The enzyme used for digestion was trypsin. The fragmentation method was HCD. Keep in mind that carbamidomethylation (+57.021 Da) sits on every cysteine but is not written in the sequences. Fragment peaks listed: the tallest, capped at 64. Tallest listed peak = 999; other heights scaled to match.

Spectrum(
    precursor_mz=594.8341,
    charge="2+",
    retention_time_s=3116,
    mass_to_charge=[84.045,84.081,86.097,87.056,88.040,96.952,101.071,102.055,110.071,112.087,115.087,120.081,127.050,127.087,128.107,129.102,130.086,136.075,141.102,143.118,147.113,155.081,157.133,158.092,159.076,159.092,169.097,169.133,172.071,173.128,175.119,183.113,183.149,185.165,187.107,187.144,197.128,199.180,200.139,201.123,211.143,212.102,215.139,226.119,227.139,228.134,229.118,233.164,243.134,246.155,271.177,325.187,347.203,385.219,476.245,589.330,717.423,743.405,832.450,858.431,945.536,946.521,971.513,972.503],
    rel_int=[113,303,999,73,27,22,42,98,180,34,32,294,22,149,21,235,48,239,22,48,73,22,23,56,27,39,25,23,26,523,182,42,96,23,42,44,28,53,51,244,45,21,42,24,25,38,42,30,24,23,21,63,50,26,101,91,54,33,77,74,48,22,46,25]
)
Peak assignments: no ion series assigned
Top hit: unknown
Neutral mass: 1187.654 Da